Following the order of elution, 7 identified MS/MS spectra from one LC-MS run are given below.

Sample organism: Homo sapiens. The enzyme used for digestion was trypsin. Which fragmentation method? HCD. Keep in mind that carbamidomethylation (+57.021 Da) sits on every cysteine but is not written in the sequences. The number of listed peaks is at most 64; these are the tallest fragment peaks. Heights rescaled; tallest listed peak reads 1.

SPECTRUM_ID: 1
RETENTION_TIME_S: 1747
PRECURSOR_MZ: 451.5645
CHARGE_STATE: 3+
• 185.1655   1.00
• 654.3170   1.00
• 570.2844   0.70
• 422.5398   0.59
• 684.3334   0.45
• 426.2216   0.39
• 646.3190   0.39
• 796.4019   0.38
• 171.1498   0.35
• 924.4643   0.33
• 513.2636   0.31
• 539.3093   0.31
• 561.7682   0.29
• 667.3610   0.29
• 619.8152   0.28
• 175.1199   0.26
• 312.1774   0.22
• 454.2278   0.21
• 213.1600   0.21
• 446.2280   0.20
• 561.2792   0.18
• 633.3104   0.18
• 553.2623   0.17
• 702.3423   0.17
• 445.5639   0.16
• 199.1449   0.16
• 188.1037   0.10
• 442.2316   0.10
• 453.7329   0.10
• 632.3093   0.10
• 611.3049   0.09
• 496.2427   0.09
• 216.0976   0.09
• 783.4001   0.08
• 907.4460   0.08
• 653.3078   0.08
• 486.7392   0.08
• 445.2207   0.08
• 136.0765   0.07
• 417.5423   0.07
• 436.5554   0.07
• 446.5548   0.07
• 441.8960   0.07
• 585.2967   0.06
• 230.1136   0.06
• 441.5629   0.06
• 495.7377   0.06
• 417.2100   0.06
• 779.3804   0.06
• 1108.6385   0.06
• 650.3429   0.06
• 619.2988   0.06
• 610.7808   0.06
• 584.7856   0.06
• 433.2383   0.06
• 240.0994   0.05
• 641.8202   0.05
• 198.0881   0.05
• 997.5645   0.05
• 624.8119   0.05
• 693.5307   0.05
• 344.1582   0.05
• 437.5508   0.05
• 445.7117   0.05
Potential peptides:
1. IVNTQEQLNHR with an M+1 precursor (prob. 0.90)
Formula: C56H94N20O19
Protein match: Spectrin beta chain, non-erythrocytic 2 (SPTBN2, O15020)
Residues the ladder does not order: none
Peak labels:
| m/z | ion |
|---|---|
| 175.1199 | y1 |
| 185.1655 | a2 |
| 188.1037 | NT-28 internal |
| 198.0881 | NT-18 internal |
| 213.1600 | b2 |
| 216.0976 | NT internal |
| 230.1136 | TQ internal |
| 312.1774 | y2 |
| 344.1582 | NTQ internal |
| 426.2216 | y3 |
| 445.5639 | p-17(3+) |
| 453.7329 | y7-18(2+) |
| 454.2278 | y7-17(2+) |
| 513.2636 | y8(2+) |
| 539.3093 | y4 |
| 561.2792 | y9-18(2+) |
| 561.7682 | y9-17(2+) |
| 570.2844 | y9(2+) |
| 611.3049 | y10-17(2+) |
| 619.8152 | y10(2+) |
| 650.3429 | y5-17 |
| 667.3610 | y5 |
| 779.3804 | y6-17 |
| 796.4019 | y6 |
| 907.4460 | y7-17 |
| 924.4643 | y7 |

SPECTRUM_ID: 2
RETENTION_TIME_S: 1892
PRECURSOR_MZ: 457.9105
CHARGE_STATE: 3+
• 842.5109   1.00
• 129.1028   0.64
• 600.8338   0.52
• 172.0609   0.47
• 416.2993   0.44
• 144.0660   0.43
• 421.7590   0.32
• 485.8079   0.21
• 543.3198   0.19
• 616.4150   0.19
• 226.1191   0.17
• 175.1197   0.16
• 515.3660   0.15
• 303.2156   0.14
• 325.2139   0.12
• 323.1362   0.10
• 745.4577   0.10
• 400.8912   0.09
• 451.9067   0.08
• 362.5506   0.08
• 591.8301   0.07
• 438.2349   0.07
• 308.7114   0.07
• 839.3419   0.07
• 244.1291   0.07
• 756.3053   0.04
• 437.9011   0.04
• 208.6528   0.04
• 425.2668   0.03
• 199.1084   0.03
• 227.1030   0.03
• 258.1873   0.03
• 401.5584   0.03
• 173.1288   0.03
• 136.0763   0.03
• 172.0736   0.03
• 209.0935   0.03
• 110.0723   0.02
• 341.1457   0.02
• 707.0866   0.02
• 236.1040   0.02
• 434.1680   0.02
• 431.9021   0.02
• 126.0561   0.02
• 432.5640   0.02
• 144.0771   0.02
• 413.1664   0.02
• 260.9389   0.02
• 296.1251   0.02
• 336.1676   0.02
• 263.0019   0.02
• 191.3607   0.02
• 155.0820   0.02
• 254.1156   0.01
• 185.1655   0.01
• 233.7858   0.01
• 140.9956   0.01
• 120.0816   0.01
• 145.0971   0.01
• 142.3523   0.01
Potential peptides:
1. (ac)-EDDKPETVIKR (prob. 0.99)
Formula: C58H98N16O22
Precursor error: +4.0 ppm
Protein match: GTP:AMP phosphotransferase AK3, mitochondrial (AK3, Q9UIJ7)
Residues the ladder does not order: none
Peak labels:
| m/z | ion |
|---|---|
| 144.0660 | a1 |
| 172.0609 | b1 |
| 175.1197 | y1 |
| 199.1084 | PE-28 internal |
| 208.6528 | y3(2+) |
| 209.0935 | PE-18 internal |
| 227.1030 | PE internal |
| 244.1291 | DK internal |
| 258.1873 | y4(2+) |
| 303.2156 | y2 |
| 308.7114 | y5(2+) |
| 362.5506 | y9(3+) |
| 400.8912 | y10(3+) |
| 416.2993 | y3 |
| 421.7590 | y7(2+) |
| 451.9067 | p-18(3+) |
| 485.8079 | y8(2+) |
| 515.3660 | y4 |
| 543.3198 | y9(2+) |
| 591.8301 | y10-18(2+) |
| 600.8338 | y10(2+) |
| 616.4150 | y5 |
| 745.4577 | y6 |
| 756.3053 | b6 |
| 839.3419 | b7-18 |
| 842.5109 | y7 |

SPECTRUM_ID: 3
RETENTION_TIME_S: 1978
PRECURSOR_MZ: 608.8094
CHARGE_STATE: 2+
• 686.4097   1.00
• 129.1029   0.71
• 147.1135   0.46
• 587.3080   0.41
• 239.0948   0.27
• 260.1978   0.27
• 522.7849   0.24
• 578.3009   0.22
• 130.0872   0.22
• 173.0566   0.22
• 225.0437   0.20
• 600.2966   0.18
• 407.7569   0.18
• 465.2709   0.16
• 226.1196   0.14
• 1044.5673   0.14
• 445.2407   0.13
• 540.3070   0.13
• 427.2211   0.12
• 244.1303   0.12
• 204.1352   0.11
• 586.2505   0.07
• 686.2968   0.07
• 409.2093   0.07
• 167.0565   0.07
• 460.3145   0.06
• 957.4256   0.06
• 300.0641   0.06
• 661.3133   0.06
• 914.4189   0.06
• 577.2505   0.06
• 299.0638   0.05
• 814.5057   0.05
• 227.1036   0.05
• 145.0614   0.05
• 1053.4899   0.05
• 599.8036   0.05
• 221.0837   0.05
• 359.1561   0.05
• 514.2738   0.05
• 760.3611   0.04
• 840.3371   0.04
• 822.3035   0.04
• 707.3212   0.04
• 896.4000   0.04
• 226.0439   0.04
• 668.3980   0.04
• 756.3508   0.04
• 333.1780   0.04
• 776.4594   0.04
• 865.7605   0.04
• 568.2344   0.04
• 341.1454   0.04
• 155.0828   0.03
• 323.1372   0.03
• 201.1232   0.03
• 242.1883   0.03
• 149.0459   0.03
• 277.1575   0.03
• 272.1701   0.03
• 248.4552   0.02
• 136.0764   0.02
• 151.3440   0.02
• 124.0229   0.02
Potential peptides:
1. (carb)-EDDKPETVIK (prob. 0.99)
Formula: C51H85N13O21
Precursor error: +4.9 ppm
Protein match: GTP:AMP phosphotransferase AK3, mitochondrial (AK3, Q9UIJ7)
Residues the ladder does not order: P5-E6, T7-V8
Peak labels:
| m/z | ion |
|---|---|
| 129.1029 | y1-18 |
| 130.0872 | y1-17 |
| 145.0614 | a1 |
| 147.1135 | y1 |
| 173.0566 | b1 |
| 201.1232 | TV internal |
| 227.1036 | PE internal |
| 242.1883 | y2-18 |
| 244.1303 | DK internal |
| 260.1978 | y2 |
| 359.1561 | DDK internal |
| 407.7569 | y7(2+) |
| 427.2211 | PETV internal |
| 460.3145 | y4 |
| 465.2709 | y8(2+) |
| 514.2738 | y9-17(2+) |
| 522.7849 | y9(2+) |
| 540.3070 | PETVI internal |
| 599.8036 | p-18(2+) |
| 600.2966 | p-17(2+) |
| 668.3980 | y6-18 |
| 686.4097 | y6 |
| 814.5057 | y7 |
| 840.3371 | b7-18 |
| 957.4256 | b8 |
| 1044.5673 | y9 |

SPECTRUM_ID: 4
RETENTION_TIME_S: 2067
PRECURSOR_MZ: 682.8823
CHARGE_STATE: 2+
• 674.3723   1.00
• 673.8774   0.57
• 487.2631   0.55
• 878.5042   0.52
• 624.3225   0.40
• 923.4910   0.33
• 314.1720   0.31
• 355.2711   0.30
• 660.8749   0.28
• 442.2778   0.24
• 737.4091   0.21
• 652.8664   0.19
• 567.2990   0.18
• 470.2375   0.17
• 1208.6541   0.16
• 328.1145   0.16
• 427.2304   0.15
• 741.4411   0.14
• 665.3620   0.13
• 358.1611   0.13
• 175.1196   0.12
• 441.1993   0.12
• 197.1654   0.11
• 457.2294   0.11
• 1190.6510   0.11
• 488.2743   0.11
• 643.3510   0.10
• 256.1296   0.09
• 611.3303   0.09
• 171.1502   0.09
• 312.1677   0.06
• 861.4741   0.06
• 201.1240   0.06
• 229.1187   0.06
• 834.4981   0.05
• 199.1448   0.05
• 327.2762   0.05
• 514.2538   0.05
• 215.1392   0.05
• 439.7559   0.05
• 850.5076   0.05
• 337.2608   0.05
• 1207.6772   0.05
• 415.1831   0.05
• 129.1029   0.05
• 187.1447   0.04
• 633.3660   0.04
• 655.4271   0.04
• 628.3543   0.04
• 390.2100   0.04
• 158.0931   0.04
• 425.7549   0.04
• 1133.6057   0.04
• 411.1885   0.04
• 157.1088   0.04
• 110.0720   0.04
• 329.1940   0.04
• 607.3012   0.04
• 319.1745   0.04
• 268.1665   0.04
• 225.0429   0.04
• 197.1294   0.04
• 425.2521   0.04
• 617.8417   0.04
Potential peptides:
1. LTARWIHPASGR (prob. 0.99)
Formula: C61H97N21O15
Precursor error: +2.0 ppm
Protein match: GTP:AMP phosphotransferase AK3, mitochondrial (AK3, Q9UIJ7)
Residues the ladder does not order: L1-T2, A3-R4
Peak labels:
| m/z | ion |
|---|---|
| 110.0720 | immonium H |
| 157.1088 | y1-18 |
| 158.0931 | y1-17 |
| 175.1196 | y1 |
| 187.1447 | a2 |
| 197.1294 | b2-18 |
| 215.1392 | b2 |
| 256.1296 | PAS internal |
| 268.1665 | b3-18 |
| 319.1745 | y3 |
| 329.1940 | TAR internal |
| 390.2100 | y4 |
| 425.2521 | b4-17 |
| 439.7559 | b7(2+) |
| 442.2778 | b4 |
| 470.2375 | y5-17 |
| 487.2631 | y5 |
| 488.2743 | b8(2+) |
| 567.2990 | y10-17(2+) |
| 607.3012 | y6-17 |
| 611.3303 | b5-17 |
| 624.3225 | y6 |
| 628.3543 | b5 |
| 673.8774 | p-18(2+) |
| 674.3723 | p-17(2+) |
| 737.4091 | y7 |
| 741.4411 | b6 |
| 850.5076 | a7 |
| 861.4741 | b7-17 |
| 878.5042 | b7 |
| 923.4910 | y8 |
| 1133.6057 | b10 |
| 1190.6510 | b11 |

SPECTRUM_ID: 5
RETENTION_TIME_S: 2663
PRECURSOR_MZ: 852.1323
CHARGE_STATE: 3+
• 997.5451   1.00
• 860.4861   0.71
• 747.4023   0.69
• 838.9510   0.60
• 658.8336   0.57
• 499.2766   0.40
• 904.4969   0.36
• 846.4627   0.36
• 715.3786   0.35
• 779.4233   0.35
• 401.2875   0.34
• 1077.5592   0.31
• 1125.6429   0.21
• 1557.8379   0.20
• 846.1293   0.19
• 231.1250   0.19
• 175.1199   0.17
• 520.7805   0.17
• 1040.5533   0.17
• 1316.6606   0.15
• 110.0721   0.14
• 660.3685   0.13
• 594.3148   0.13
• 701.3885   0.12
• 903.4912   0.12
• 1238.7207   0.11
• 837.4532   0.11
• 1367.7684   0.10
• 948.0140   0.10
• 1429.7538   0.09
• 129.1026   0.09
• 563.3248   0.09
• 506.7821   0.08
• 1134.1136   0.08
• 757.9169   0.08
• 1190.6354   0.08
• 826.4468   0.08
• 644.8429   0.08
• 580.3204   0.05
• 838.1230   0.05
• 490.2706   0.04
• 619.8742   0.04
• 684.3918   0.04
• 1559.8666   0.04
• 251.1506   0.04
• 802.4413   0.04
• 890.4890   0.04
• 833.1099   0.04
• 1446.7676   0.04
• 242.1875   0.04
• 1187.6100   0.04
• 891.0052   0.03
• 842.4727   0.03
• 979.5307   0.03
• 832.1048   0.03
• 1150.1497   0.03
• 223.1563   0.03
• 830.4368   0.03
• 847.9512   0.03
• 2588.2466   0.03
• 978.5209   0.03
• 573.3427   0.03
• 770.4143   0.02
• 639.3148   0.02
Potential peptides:
1. GTVSSRITTHFELKHLSSGDLLR (prob. 0.99)
Formula: C111H184N34O35
Precursor error: +3.4 ppm
Protein match: GTP:AMP phosphotransferase AK3, mitochondrial (AK3, Q9UIJ7)
Residues the ladder does not order: G1-I7, G19-D20
Peak labels:
| m/z | ion |
|---|---|
| 110.0721 | immonium H |
| 175.1199 | y1 |
| 223.1563 | HL-28 internal |
| 242.1875 | LK internal |
| 251.1506 | HL internal |
| 401.2875 | y3 |
| 490.2706 | y9-18(2+) |
| 499.2766 | y9(2+) |
| 520.7805 | b10(2+) |
| 563.3248 | y10(2+) |
| 573.3427 | y5 |
| 594.3148 | b11(2+) |
| 619.8742 | y11(2+) |
| 658.8336 | b12(2+) |
| 660.3685 | y6 |
| 684.3918 | y12(2+) |
| 701.3885 | b7 |
| 715.3786 | b13(2+) |
| 747.4023 | y7 |
| 757.9169 | y13(2+) |
| 770.4143 | b14-18(2+) |
| 779.4233 | b14(2+) |
| 802.4413 | b8 |
| 826.4468 | y14(2+) |
| 838.9510 | b15-18(2+) |
| 842.4727 | y8-18 |
| 846.1293 | p-18(3+) |
| 846.4627 | p-17(3+) |
| 847.9512 | b15(2+) |
| 860.4861 | y8 |
| 903.4912 | b9 |
| 904.4969 | b16(2+) |
| 948.0140 | b17(2+) |
| 979.5307 | y9-18 |
| 997.5451 | y9 |
| 1040.5533 | b10 |
| 1077.5592 | b20(2+) |
| 1125.6429 | y10 |
| 1187.6100 | b11 |
| 1190.6354 | b22(2+) |
| 1238.7207 | y11 |
| 1316.6606 | b12 |
| 1367.7684 | y12 |
| 1429.7538 | b13 |
| 1557.8379 | b14 |

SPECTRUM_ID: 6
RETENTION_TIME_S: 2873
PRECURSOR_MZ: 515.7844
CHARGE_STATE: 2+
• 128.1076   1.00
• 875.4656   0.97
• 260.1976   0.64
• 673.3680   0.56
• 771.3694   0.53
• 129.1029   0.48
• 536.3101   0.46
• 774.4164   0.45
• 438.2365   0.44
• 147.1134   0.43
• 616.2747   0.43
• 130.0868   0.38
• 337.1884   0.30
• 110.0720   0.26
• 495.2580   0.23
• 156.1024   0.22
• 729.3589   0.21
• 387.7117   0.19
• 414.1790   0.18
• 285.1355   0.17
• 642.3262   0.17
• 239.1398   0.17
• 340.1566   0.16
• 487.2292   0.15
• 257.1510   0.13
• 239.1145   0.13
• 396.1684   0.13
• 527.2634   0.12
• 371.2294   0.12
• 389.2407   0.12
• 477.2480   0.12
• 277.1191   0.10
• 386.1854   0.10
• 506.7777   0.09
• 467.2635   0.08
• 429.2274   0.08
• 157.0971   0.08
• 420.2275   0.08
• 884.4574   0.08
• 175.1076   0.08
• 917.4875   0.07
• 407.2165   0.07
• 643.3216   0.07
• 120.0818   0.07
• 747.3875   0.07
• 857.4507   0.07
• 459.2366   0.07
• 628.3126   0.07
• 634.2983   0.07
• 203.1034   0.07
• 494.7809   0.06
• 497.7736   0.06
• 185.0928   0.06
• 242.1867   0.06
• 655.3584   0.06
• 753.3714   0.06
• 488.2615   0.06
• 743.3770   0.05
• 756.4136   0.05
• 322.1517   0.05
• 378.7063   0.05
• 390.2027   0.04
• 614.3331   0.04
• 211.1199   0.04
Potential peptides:
1. (ac)-ITTHFELK (prob. 0.99)
Formula: C48H75N11O14
Precursor error: +4.6 ppm
Protein match: GTP:AMP phosphotransferase AK3, mitochondrial (AK3, Q9UIJ7)
Residues the ladder does not order: none
Peak labels:
| m/z | ion |
|---|---|
| 110.0720 | immonium H |
| 120.0818 | immonium F |
| 128.1076 | a1 |
| 129.1029 | y1-18 |
| 130.0868 | y1-17 |
| 147.1134 | y1 |
| 156.1024 | b1 |
| 175.1076 | TT-28 internal |
| 185.0928 | TT-18 internal |
| 203.1034 | TT internal |
| 211.1199 | TH-28 internal |
| 239.1145 | TH internal |
| 239.1398 | b2-18 |
| 242.1867 | y2-18 |
| 257.1510 | b2 |
| 260.1976 | y2 |
| 277.1191 | FE internal |
| 285.1355 | HF internal |
| 337.1884 | y5(2+) |
| 371.2294 | y3-18 |
| 378.7063 | y6-18(2+) |
| 386.1854 | b6(2+) |
| 387.7117 | y6(2+) |
| 389.2407 | y3 |
| 390.2027 | FEL internal |
| 396.1684 | HFE-18 internal |
| 414.1790 | HFE internal |
| 429.2274 | y7-18(2+) |
| 438.2365 | y7(2+) |
| 467.2635 | a4 |
| 477.2480 | b4-18 |
| 487.2292 | TTHF internal |
| 495.2580 | b4 |
| 506.7777 | p-18(2+) |
| 527.2634 | HFEL internal |
| 536.3101 | y4 |
| 614.3331 | a5 |
| 642.3262 | b5 |
| 655.3584 | y5-18 |
| 673.3680 | y5 |
| 743.3770 | a6 |
| 756.4136 | y6-18 |
| 771.3694 | b6 |
| 774.4164 | y6 |
| 857.4507 | y7-18 |
| 875.4656 | y7 |
| 884.4574 | b7 |

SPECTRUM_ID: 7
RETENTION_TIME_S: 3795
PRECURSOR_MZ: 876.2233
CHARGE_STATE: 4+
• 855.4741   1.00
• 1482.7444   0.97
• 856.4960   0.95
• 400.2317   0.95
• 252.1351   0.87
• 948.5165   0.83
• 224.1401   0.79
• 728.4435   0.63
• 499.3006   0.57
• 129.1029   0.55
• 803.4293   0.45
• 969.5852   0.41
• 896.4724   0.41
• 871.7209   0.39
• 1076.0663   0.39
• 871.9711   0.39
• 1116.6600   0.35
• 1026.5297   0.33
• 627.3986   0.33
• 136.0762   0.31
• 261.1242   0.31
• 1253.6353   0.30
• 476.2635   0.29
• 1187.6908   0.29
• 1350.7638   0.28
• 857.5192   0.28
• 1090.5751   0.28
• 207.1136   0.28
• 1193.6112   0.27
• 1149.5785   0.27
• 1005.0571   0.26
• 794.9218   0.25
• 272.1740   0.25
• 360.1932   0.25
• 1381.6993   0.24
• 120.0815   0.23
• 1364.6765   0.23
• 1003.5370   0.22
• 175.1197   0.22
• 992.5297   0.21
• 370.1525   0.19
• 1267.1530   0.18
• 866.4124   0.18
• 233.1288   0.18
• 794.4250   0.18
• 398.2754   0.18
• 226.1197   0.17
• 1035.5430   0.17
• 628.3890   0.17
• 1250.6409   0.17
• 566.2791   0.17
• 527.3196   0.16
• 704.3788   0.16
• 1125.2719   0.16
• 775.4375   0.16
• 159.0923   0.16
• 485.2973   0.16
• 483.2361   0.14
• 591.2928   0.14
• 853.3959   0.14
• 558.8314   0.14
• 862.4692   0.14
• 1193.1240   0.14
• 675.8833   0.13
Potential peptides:
1. KGVLETFSGTETNKIWPYVYAFLQTKVPQR with an M+1 precursor (prob. 0.90)
Formula: C164H250N40O45
Protein match: GTP:AMP phosphotransferase AK3, mitochondrial (AK3, Q9UIJ7)
Residues the ladder does not order: K1-L4, T6-F7, G9-E11, P17-Y18, P28-Q29
Peak labels:
| m/z | ion |
|---|---|
| 120.0815 | immonium F |
| 136.0762 | immonium Y |
| 159.0923 | immonium W |
| 175.1197 | y1 |
| 226.1197 | PQ internal |
| 233.1288 | PY-28 internal |
| 261.1242 | PY internal |
| 360.1932 | PYV internal |
| 398.2754 | b4 |
| 400.2317 | y3 |
| 485.2973 | y8(2+) |
| 499.3006 | y4 |
| 527.3196 | b5 |
| 558.8314 | y9(2+) |
| 627.3986 | y5 |
| 675.8833 | y11(2+) |
| 728.4435 | y6 |
| 775.4375 | b7 |
| 794.4250 | b15-18(2+) |
| 794.9218 | b15-17(2+) |
| 803.4293 | b15(2+) |
| 855.4741 | y14(2+) |
| 856.4960 | y7 |
| 862.4692 | b8 |
| 871.7209 | p-17(4+) |
| 871.9711 | p-17(4+) isotope |
| 896.4724 | b16(2+) |
| 948.5165 | y15(2+) |
| 969.5852 | y8 |
| 1005.0571 | y16(2+) |
| 1026.5297 | b18(2+) |
| 1076.0663 | b19(2+) |
| 1116.6600 | y9 |
| 1149.5785 | b11 |
| 1187.6908 | y10 |
| 1193.1240 | b21(2+) |
| 1250.6409 | b12 |
| 1350.7638 | y11 |
| 1364.6765 | b13 |